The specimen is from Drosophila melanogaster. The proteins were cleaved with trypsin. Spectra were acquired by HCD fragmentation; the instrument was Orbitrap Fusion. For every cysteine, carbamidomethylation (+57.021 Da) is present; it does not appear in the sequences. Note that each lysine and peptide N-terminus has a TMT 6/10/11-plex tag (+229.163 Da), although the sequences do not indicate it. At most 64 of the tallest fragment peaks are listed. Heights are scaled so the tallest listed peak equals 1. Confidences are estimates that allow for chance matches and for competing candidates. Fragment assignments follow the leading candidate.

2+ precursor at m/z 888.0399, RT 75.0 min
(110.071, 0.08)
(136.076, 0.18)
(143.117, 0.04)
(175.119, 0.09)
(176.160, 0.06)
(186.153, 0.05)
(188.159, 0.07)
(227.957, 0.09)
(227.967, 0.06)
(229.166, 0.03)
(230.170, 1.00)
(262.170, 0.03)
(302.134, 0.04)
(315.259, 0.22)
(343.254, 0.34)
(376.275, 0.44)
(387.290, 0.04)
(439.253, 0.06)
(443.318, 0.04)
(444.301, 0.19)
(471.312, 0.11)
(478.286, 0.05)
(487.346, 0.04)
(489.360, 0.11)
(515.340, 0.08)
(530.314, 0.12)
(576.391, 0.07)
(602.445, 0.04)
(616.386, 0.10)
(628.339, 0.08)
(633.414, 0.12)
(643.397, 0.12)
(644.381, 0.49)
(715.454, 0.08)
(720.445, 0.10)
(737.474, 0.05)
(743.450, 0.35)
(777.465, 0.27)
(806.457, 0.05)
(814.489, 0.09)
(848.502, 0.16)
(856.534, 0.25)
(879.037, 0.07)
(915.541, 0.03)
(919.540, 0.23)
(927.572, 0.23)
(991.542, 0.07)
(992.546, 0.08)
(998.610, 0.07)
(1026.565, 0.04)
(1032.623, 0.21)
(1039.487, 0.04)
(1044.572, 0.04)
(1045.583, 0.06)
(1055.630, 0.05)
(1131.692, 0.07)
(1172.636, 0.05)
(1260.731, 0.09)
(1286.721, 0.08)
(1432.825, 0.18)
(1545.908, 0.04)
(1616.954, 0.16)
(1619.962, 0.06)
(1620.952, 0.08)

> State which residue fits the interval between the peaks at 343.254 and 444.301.
The spacing of 101.047 matches threonine (T), whose residue mass is 101.048.

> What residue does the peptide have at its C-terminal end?
Residue: lysine (K).

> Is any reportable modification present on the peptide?
Modifications to report: none.

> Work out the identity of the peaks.
376.275 y1 +K
489.360 y2 +L
576.391 y3 +S
633.414 y4 +G
720.445 y5 +S
777.465 y6 +G
848.502 y7 +A
919.540 y8 +A
1032.623 y9 +L
1131.692 y10 +V
1260.731 y11 +E
1432.825 y13 +TA
343.254 b1 +I
444.301 b2 +T
515.340 b3 +A
644.381 b4 +E
743.450 b5 +V
856.534 b6 +L
927.572 b7 +A
998.610 b8 +A
1055.630 b9 +G
1286.721 b12 +SGS
616.386 y4-NH3
315.259 a1
487.346 a3
715.454 a5
879.037 p-H2O++
302.134 internal-TAE
230.170 intact tag

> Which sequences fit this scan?
* ITAEVLAAGSGSLK, probability 0.99

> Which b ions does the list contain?
b1, b2, b3, b4, b5, b6, b7, b8, b9 and b12.

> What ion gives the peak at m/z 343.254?
The signal at m/z 343.254 is annotated b1: the first residue (I), charge 1+.